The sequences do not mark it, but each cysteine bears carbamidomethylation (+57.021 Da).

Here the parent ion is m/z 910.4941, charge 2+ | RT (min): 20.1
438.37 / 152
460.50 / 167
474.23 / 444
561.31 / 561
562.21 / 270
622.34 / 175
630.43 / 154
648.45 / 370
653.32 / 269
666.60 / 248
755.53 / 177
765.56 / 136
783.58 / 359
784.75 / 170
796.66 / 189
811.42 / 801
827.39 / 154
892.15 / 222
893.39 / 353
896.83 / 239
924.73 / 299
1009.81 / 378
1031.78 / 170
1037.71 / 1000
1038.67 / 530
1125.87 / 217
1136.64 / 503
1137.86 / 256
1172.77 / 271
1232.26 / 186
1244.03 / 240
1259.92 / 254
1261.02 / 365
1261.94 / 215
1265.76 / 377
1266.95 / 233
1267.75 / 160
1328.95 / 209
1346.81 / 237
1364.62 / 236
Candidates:
1. LTAGLVEVIIYSSPDDK: 99%
Elemental formula: C82H134N18O28; Error: +6.7 ppm; Bonds covered: 9 of 16; Order taken from the database: L1-L5, P14-K17
Assignments: 438.37 = b5-H2O | 474.23 = y4 | 561.31 = y5 | 562.21 = y5 13C | 630.43 = y6-H2O | 648.45 = y6 | 666.60 = b7-H2O | 765.56 = b8-H2O | 783.58 = b8 | 784.75 = b8 13C | 811.42 = y7 | 896.83 = b9 | 924.73 = y8 | 1009.81 = b10 | 1037.71 = y9 | 1038.67 = y9 13C | 1136.64 = y10 | 1172.77 = b11 | 1259.92 = b12 | 1265.76 = y11 | 1266.95 = y11 13C | 1328.95 = b13-H2O | 1346.81 = b13 | 1364.62 = y12

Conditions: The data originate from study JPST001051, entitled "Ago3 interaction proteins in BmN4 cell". Sample organism: Bombyx mori. Experimental condition: strain: BmN4; material: cell lysate; extract: anti-Ago3 immunoprecipitate. Protein cleavage by trypsin. Instrument used: LTQ Orbitrap Velos. Fragmentation used: CID. The fragment scans are low resolution (about ±0.5 m/z).